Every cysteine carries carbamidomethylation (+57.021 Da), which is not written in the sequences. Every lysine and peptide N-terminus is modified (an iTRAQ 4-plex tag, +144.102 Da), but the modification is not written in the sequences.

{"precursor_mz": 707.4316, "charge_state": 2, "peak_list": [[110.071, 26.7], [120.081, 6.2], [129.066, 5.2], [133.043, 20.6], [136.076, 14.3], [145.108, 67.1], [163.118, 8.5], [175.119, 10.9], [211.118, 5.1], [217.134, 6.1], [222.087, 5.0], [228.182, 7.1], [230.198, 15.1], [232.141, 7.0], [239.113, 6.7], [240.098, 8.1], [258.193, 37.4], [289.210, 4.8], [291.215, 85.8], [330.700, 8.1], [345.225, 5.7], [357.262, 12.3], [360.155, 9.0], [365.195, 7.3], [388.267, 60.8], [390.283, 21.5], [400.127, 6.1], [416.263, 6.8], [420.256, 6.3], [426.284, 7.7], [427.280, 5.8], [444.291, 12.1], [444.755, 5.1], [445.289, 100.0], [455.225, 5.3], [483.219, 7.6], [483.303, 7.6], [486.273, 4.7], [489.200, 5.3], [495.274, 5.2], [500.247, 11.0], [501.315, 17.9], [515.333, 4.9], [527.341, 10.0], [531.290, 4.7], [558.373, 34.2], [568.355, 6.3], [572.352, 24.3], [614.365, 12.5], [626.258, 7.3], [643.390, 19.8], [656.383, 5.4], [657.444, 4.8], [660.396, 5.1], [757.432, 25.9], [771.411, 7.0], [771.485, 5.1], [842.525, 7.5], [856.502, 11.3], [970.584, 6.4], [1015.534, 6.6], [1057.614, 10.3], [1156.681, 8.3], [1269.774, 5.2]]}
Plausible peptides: {"IVSGAANVIGPK": "90%"}
Mods: only the fixed ones
Molecular formula: C58[13C]6H112N16[15N]2O17
Theoretical neutral mass: 1412.8595 Da
Error: -7.7 ppm
Share of listed intensity explained: 64%
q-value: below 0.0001
Organism: Mus musculus
Precursor neutral mass: 1412.849 Da
Peaks accounted for: y1 at 291.215 | y2 at 388.267 | y3 at 445.289 | y4 at 558.373 | y5 at 657.444 | y6 at 771.485 | y7 at 842.525 | y9 at 970.584 | y10 at 1057.614 | y11 at 1156.681 | b1 at 258.193 | b2 at 357.262 | b3 at 444.291 | b4 at 501.315 | b5 at 572.352 | b6 at 643.390 | b7 at 757.432 | b8 at 856.502 | y3-H2O at 427.280 | b3-H2O at 426.284 | b4-H2O at 483.303 | a1 at 230.198 | int. GA at 129.066 | cleaved tag at 145.108

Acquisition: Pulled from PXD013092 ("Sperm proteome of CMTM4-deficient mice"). The sample analysed here came from Mus musculus. Conditions of this sample: material: sperm; itraq mix: Cmtm4 knockout and wild type. Protein digestion was performed with trypsin. Acquisition instrument: Q Exactive.